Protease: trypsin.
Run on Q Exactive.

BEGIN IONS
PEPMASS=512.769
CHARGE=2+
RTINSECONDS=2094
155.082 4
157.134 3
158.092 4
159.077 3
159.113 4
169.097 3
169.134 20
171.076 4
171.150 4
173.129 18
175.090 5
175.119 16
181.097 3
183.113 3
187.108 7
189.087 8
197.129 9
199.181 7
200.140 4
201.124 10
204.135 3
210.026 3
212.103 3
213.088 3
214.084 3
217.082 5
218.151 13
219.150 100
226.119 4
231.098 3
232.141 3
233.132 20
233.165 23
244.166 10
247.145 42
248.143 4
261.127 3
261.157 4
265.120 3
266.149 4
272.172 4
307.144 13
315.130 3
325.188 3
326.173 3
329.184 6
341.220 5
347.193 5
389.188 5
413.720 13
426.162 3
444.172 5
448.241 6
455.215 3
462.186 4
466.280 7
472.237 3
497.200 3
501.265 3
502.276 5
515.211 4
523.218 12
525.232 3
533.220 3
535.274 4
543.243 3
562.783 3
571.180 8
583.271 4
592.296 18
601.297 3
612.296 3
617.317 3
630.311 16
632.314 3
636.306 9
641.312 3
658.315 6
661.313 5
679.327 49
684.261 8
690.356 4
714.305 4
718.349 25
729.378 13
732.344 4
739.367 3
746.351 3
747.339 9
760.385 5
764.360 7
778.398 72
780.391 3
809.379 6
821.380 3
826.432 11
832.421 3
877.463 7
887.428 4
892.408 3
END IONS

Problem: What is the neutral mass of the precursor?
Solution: By the relation M = (m/z − 1.00728) × 2, M is 1023.523 Da.

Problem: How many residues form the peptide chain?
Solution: It contains 10 residues.

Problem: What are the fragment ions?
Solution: y2 218.151, y3 347.193, y4 448.241, y5 535.274, y6 592.296, y7 679.327, y8 778.398, y9 877.463, b2 247.145, y2-18 200.140, y2-17 201.124, y3-18 329.184, y7-18 661.313, y8-18 760.385, a2 219.150

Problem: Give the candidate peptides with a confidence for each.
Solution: FVVSGSTEAK, 0.99

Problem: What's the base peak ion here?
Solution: What appears at m/z 219.150 is a2, namely the first 2 residues (FV), charge 1+, minus CO.

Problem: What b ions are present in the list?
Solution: b2.

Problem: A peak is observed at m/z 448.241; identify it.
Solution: For m/z 448.241, the assignment is y4: the last 4 residues (TEAK), charge 1+.